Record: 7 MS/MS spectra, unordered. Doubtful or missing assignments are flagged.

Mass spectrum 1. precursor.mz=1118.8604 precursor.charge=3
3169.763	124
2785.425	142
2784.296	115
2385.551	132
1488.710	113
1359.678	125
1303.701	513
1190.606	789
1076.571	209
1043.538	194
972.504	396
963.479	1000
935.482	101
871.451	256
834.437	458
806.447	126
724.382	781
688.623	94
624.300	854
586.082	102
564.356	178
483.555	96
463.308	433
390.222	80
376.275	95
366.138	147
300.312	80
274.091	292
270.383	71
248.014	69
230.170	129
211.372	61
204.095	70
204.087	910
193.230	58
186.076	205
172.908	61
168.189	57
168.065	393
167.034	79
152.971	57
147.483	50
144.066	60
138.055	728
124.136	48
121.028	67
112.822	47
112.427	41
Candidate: (+229.16)-SFC(+57.02)PIELNIN(+0.98)GS(+79.97)PGAESDLATFC(+57.02)TSK(+229.16)
Conf.: 0.80
Competing matches: (+229.16)-SFC(+57.02)PIELNINGS(+79.97)PGAESDLATFC(+57.02)TSK(+229.16) with an M+1 precursor (0.05)
Either deamidation, or the instrument picked a heavier isotope.
Protein match: Histone-lysine N-methyltransferase SETD2 (SETD2, Q9BYW2) | Residues: 665-690
Labelled peaks for the first candidate:
3169.763	124 "?"
2785.425	142 "?"
2784.296	115 "?"
2385.551	132 "?"
1488.710	113 "?"
1359.678	125 "?"
1303.701	513 "b9+"
1190.606	789 "b8+"
1076.571	209 "b7+"
1043.538	194 "y7+"
972.504	396 "y6+"
963.479	1000 "b6+"
935.482	101 "a6+"
871.451	256 "y5+"
834.437	458 "b5+"
806.447	126 "a5+"
724.382	781 "y4+"
688.623	94 "?"
624.300	854 "b3+"
586.082	102 "?"
564.356	178 "y3+"
483.555	96 "?"
463.308	433 "y2+"
390.222	80 "?"
376.275	95 "y1+"
366.138	147 "?"
300.312	80 "?"
274.091	292 "?"
270.383	71 "?"
248.014	69 "?"
230.170	129 "whole tag"
211.372	61 "?"
204.095	70 "?"
204.087	910 "?"
193.230	58 "?"
186.076	205 "?"
172.908	61 "?"
168.189	57 "?"
168.065	393 "?"
167.034	79 "?"
152.971	57 "?"
147.483	50 "?"
144.066	60 "?"
138.055	728 "?"
124.136	48 "?"
121.028	67 "?"
112.822	47 "?"
112.427	41 "?"

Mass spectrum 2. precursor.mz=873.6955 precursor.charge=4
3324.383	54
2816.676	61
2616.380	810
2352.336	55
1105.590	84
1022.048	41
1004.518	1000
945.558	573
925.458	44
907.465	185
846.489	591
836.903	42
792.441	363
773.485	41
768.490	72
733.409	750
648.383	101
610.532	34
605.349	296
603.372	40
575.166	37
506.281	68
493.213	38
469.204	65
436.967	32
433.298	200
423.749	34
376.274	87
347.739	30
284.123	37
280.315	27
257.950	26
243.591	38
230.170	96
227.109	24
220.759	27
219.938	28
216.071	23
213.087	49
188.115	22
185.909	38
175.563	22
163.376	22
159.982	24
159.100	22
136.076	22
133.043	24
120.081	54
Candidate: (+229.16)-EFVQLVC(+57.02)PDAGQQAGQVGFLNPN(+0.98)GSSQGK(+229.16)
Conf.: 0.90
PTMs: a TMT 6/10/11-plex tag on the N-terminus, carbamidomethylation on C7, deamidation on N23 and a TMT 6/10/11-plex tag on K29 | Error: -0.8 ppm | Share of listed intensity explained: 72% | Protein match: Nuclear factor 1 A-type (NFIA, Q12857) | Residues: 398-426
Labelled peaks:
3324.383	54 "?"
2816.676	61 "?"
2616.380	810 "?"
2352.336	55 "?"
1105.590	84 "b7+"
1022.048	41 "?"
1004.518	1000 "y8+"
945.558	573 "b6+"
925.458	44 "?"
907.465	185 "y7+"
846.489	591 "b5+"
836.903	42 "?"
792.441	363 "y6+"
773.485	41 "?"
768.490	72 "?"
733.409	750 "b4+"
648.383	101 "y4+"
610.532	34 "?"
605.349	296 "b3+"
603.372	40 "?"
575.166	37 "?"
506.281	68 "b2+"
493.213	38 "?"
469.204	65 "internal PDAGQ"
436.967	32 "?"
433.298	200 "y2+"
423.749	34 "?"
376.274	87 "y1+"
347.739	30 "?"
284.123	37 "internal PDA"
280.315	27 "?"
257.950	26 "?"
243.591	38 "?"
230.170	96 "whole tag"
227.109	24 "?"
220.759	27 "?"
219.938	28 "?"
216.071	23 "?"
213.087	49 "internal PD"
188.115	22 "?"
185.909	38 "?"
175.563	22 "?"
163.376	22 "?"
159.982	24 "?"
159.100	22 "?"
136.076	22 "?"
133.043	24 "immonium C(cam)"
120.081	54 "immonium F"

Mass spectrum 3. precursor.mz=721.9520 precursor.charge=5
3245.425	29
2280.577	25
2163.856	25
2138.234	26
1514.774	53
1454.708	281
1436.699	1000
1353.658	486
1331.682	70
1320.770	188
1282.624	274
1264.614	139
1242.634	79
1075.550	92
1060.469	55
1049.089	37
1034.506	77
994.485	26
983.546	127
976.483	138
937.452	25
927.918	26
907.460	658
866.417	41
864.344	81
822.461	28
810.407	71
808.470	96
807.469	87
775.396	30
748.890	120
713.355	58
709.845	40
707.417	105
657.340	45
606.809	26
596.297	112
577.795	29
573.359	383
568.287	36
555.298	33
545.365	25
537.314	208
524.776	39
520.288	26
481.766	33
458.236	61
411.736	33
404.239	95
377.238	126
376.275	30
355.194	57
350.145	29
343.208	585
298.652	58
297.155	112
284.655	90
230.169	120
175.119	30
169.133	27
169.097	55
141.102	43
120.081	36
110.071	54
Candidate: (+229.16)-FPVPHN(+0.98)GS(+79.97)SEATLPAQMSTLHVSPPPSADPAR
Conf.: 0.85
PTMs: a TMT 6/10/11-plex tag on the N-terminus, deamidation on N6 and phosphorylation on S8 | Error: +0.3 ppm | Share of listed intensity explained: 57% | Protein match: PDZ and LIM domain protein 4 (PDLIM4, P50479) | Residues: 143-174
Labelled peaks:
3245.425	29 "?"
2280.577	25 "?"
2163.856	25 "?"
2138.234	26 "?"
1514.774	53 "?"
1454.708	281 "?"
1436.699	1000 "b12-H3PO4+"
1353.658	486 "?"
1331.682	70 "?"
1320.770	188 "?"
1282.624	274 "?"
1264.614	139 "b10-H3PO4+"
1242.634	79 "?"
1075.550	92 "y11-H2O+"
1060.469	55 "?"
1049.089	37 "?"
1034.506	77 "?"
994.485	26 "y10+"
983.546	127 "?"
976.483	138 "y10-H2O+"
937.452	25 "?"
927.918	26 "?"
907.460	658 "y9+"
866.417	41 "?"
864.344	81 "?"
822.461	28 "?"
810.407	71 "y8+"
808.470	96 "?"
807.469	87 "b5+"
775.396	30 "b13-H3PO4++"
748.890	120 "?"
713.355	58 "y7+"
709.845	40 "?"
707.417	105 "?"
657.340	45 "?"
606.809	26 "y12-H2O++"
596.297	112 "?"
577.795	29 "?"
573.359	383 "b3+"
568.287	36 "b9-H3PO4++"
555.298	33 "?"
545.365	25 "a3+"
537.314	208 "?"
524.776	39 "b8-H3PO4++"
520.288	26 "?"
481.766	33 "?"
458.236	61 "y4+"
411.736	33 "?"
404.239	95 "b5++"
377.238	126 "b1+"
376.275	30 "?"
355.194	57 "?"
350.145	29 "internal PHN(+0.98)"
343.208	585 "y3+"
298.652	58 "?"
297.155	112 "internal PAQ"
284.655	90 "?"
230.169	120 "whole tag"
175.119	30 "y1+"
169.133	27 "?"
169.097	55 "internal PA"
141.102	43 "internal PA-CO"
120.081	36 "immonium F"
110.071	54 "immonium H"

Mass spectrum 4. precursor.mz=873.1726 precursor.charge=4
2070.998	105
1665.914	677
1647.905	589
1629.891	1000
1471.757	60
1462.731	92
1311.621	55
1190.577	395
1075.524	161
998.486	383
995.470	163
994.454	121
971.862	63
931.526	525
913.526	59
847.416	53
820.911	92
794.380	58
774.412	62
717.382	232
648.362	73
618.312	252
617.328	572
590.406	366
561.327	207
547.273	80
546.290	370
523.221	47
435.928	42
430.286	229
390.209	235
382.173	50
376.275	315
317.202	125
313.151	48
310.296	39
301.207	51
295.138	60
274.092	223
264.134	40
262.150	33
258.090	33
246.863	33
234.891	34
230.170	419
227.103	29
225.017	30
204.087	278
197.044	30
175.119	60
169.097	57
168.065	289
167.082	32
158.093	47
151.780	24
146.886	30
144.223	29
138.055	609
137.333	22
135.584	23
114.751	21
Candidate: (+229.16)-MGQAPSQSLLPPAQDQPRS(+79.97)PVPSAFSDQSR with an M+1 precursor
Conf.: 0.35
Competing matches: (+229.16)-MGQAPS(+79.97)QSLLPPAQ(+0.98)DQPRSPVPSAFSDQSR (0.25); (+229.16)-MGQAPS(+79.97)QSLLPPAQDQ(+0.98)PRSPVPSAFSDQSR (0.25)
Labelled peaks for the first candidate:
2070.998	105 "?"
1665.914	677 "?"
1647.905	589 "?"
1629.891	1000 "?"
1471.757	60 "?"
1462.731	92 "?"
1311.621	55 "?"
1190.577	395 "y11+"
1075.524	161 "y10-H2O+"
998.486	383 "b8-H2O+"
995.470	163 "?"
994.454	121 "y9+"
971.862	63 "?"
931.526	525 "?"
913.526	59 "?"
847.416	53 "?"
820.911	92 "y15-H3PO4++"
794.380	58 "?"
774.412	62 "?"
717.382	232 "?"
648.362	73 "?"
618.312	252 "?"
617.328	572 "b4+"
590.406	366 "?"
561.327	207 "?"
547.273	80 "?"
546.290	370 "b3+"
523.221	47 "?"
435.928	42 "?"
430.286	229 "?"
390.209	235 "y3+"
382.173	50 "?"
376.275	315 "?"
317.202	125 "?"
313.151	48 "internal PSQ"
310.296	39 "?"
301.207	51 "?"
295.138	60 "internal PSQ-H2O"
274.092	223 "?"
264.134	40 "?"
262.150	33 "y2+"
258.090	33 "?"
246.863	33 "?"
234.891	34 "?"
230.170	419 "whole tag"
227.103	29 "?"
225.017	30 "?"
204.087	278 "?"
197.044	30 "?"
175.119	60 "y1+"
169.097	57 "?"
168.065	289 "?"
167.082	32 "?"
158.093	47 "y1-NH3+"
151.780	24 "?"
146.886	30 "?"
144.223	29 "?"
138.055	609 "?"
137.333	22 "?"
135.584	23 "?"
114.751	21 "?"

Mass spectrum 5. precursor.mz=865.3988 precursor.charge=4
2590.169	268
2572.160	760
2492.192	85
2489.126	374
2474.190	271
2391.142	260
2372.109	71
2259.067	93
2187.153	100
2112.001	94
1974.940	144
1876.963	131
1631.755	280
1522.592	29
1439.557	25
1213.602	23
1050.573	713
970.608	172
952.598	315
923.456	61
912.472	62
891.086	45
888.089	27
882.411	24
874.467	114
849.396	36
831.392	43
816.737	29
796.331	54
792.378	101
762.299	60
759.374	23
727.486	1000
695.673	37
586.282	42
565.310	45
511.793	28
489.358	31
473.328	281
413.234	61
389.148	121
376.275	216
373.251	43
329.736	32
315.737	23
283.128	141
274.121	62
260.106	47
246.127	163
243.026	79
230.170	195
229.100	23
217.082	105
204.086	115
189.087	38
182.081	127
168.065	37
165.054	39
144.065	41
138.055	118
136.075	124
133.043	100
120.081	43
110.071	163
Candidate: (+229.16)-AK(+229.16)S(+79.97)PQPPVEEEDEHFDDTVVC(+57.02)LDTY
Conf.: 0.90
PTMs: a TMT 6/10/11-plex tag on the N-terminus, a TMT 6/10/11-plex tag on K2, phosphorylation on S3 and carbamidomethylation on C21 | Error: -0.5 ppm | Share of listed intensity explained: 69% | Protein match: Heterogeneous nuclear ribonucleoprotein U (HNRNPU, Q00839) | Residues: 269-293
Labelled peaks:
2590.169	268 "b18+"
2572.160	760 "b18-H2O+"
2492.192	85 "b18-H3PO4+"
2489.126	374 "b17+"
2474.190	271 "?"
2391.142	260 "b17-H3PO4+"
2372.109	71 "?"
2259.067	93 "b15+"
2187.153	100 "?"
2112.001	94 "b14+"
1974.940	144 "b13+"
1876.963	131 "b13-H3PO4+"
1631.755	280 "?"
1522.592	29 "?"
1439.557	25 "?"
1213.602	23 "?"
1050.573	713 "b5+"
970.608	172 "?"
952.598	315 "b5-H3PO4+"
923.456	61 "b12++"
912.472	62 "?"
891.086	45 "?"
888.089	27 "?"
882.411	24 "?"
874.467	114 "b12-H3PO4++"
849.396	36 "?"
831.392	43 "?"
816.737	29 "?"
796.331	54 "?"
792.378	101 "?"
762.299	60 "?"
759.374	23 "?"
727.486	1000 "b3-H3PO4+"
695.673	37 "?"
586.282	42 "?"
565.310	45 "b6-H2O++"
511.793	28 "?"
489.358	31 "?"
473.328	281 "?"
413.234	61 "b3++"
389.148	121 "internal C(+57.02)LD"
376.275	216 "?"
373.251	43 "?"
329.736	32 "b2++"
315.737	23 "?"
283.128	141 "y2+"
274.121	62 "internal C(+57.02)L"
260.106	47 "internal VC(+57.02)"
246.127	163 "internal C(+57.02)L-CO"
243.026	79 "?"
230.170	195 "whole tag"
229.100	23 "?"
217.082	105 "internal DT"
204.086	115 "?"
189.087	38 "internal DT-CO"
182.081	127 "y1+"
168.065	37 "?"
165.054	39 "?"
144.065	41 "?"
138.055	118 "?"
136.075	124 "immonium Y"
133.043	100 "immonium C(cam)"
120.081	43 "immonium F"
110.071	163 "immonium H"

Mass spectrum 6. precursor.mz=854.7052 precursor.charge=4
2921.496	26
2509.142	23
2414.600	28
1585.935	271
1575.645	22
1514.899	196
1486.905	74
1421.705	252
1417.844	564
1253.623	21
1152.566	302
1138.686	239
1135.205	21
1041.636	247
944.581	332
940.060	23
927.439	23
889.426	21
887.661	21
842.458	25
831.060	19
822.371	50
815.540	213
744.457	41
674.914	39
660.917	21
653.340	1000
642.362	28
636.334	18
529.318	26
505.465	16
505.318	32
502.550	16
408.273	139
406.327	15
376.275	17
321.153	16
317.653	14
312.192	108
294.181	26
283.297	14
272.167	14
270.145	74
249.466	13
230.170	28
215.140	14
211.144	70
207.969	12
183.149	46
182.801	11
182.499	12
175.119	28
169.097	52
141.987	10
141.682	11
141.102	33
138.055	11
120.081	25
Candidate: (+229.16)-IK(+229.16)DEPPPLS(+79.97)PAPLTPATPSSLDPFFSR
Conf.: 0.95
PTMs: a TMT 6/10/11-plex tag on the N-terminus, a TMT 6/10/11-plex tag on K2 and phosphorylation on S9 | Error: +1.0 ppm | Share of listed intensity explained: 86% | Protein match: E3 ubiquitin-protein ligase HUWE1 (HUWE1, Q7Z6Z7) | Residues: 3911-3937
Labelled peaks:
2921.496	26 "?"
2509.142	23 "?"
2414.600	28 "?"
1585.935	271 "b11-H3PO4+"
1575.645	22 "?"
1514.899	196 "b10-H3PO4+"
1486.905	74 "?"
1421.705	252 "y13+"
1417.844	564 "b9-H3PO4+"
1253.623	21 "y11+"
1152.566	302 "y10+"
1138.686	239 "b6+"
1135.205	21 "?"
1041.636	247 "b5+"
944.581	332 "b4+"
940.060	23 "?"
927.439	23 "?"
889.426	21 "?"
887.661	21 "?"
842.458	25 "b11++"
831.060	19 "?"
822.371	50 "?"
815.540	213 "b3+"
744.457	41 "?"
674.914	39 "b8++"
660.917	21 "?"
653.340	1000 "y5+"
642.362	28 "?"
636.334	18 "?"
529.318	26 "?"
505.465	16 "?"
505.318	32 "?"
502.550	16 "?"
408.273	139 "b3++"
406.327	15 "?"
376.275	17 "?"
321.153	16 "?"
317.653	14 "?"
312.192	108 "internal PLT"
294.181	26 "internal PLT-H2O"
283.297	14 "?"
272.167	14 "?"
270.145	74 "internal TPA"
249.466	13 "?"
230.170	28 "whole tag"
215.140	14 "internal LT"
211.144	70 "internal PL"
207.969	12 "?"
183.149	46 "internal PL-CO"
182.801	11 "?"
182.499	12 "?"
175.119	28 "y1+"
169.097	52 "internal PA"
141.987	10 "?"
141.682	11 "?"
141.102	33 "internal PA-CO"
138.055	11 "?"
120.081	25 "immonium F"

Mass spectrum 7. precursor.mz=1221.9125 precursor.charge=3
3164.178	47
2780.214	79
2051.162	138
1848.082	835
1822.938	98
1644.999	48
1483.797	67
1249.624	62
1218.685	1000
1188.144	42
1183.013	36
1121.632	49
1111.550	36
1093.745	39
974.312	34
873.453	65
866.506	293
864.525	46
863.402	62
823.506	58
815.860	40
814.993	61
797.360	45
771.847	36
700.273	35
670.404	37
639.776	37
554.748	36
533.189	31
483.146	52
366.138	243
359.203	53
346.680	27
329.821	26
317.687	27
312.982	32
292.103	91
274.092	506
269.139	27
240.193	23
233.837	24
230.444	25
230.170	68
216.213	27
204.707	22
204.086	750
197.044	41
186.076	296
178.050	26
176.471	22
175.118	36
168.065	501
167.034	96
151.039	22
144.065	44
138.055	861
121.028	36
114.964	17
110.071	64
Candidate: (+229.16)-TS(+79.97)SDSALHTSVM(+15.99)NPSPQDTYPGPTPPSILPSR with an M+1 precursor
Conf.: 0.30
Competing matches: (+229.16)-T(+79.97)SSDSALHTSVM(+15.99)NPSPQDTYPGPTPPSILPSR with an M+1 precursor (0.25); (+229.16)-TSS(+79.97)DSALHTSVM(+15.99)NPSPQDTYPGPTPPSILPSR with an M+1 precursor (0.25)
The fragments leave the site open.
Protein match: CREB-regulated transcription coactivator 2 (CRTC2, Q53ET0) | Residues: 169-200
Labelled peaks for the first candidate:
3164.178	47 "?"
2780.214	79 "b24-NH3+"
2051.162	138 "?"
1848.082	835 "?"
1822.938	98 "y17+"
1644.999	48 "?"
1483.797	67 "?"
1249.624	62 "?"
1218.685	1000 "y12+"
1188.144	42 "?"
1183.013	36 "?"
1121.632	49 "y11+"
1111.550	36 "b9-H3PO4+"
1093.745	39 "?"
974.312	34 "?"
873.453	65 "b7-H3PO4+"
866.506	293 "y8+"
864.525	46 "?"
863.402	62 "?"
823.506	58 "?"
815.860	40 "?"
814.993	61 "?"
797.360	45 "?"
771.847	36 "b12++"
700.273	35 "b4+"
670.404	37 "?"
639.776	37 "b10-H2O++"
554.748	36 "b8++"
533.189	31 "?"
483.146	52 "?"
366.138	243 "?"
359.203	53 "y3+"
346.680	27 "?"
329.821	26 "?"
317.687	27 "?"
312.982	32 "?"
292.103	91 "?"
274.092	506 "?"
269.139	27 "?"
240.193	23 "?"
233.837	24 "?"
230.444	25 "?"
230.170	68 "whole tag"
216.213	27 "?"
204.707	22 "?"
204.086	750 "?"
197.044	41 "?"
186.076	296 "?"
178.050	26 "?"
176.471	22 "?"
175.118	36 "y1+"
168.065	501 "?"
167.034	96 "?"
151.039	22 "?"
144.065	44 "?"
138.055	861 "?"
121.028	36 "?"
114.964	17 "?"
110.071	64 "immonium H"

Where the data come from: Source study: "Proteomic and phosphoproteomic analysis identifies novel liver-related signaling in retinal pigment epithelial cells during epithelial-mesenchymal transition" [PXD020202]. The analysed material came from Homo sapiens. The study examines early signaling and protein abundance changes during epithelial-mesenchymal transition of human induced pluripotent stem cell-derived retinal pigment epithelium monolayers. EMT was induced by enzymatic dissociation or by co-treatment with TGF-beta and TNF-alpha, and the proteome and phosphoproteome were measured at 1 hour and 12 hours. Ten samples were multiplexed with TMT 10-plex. Proteins were cut into peptides with trypsin. MS instrument: Q Exactive. Fragment m/z values are singly charged equivalents where a charge could be assigned, and as recorded otherwise.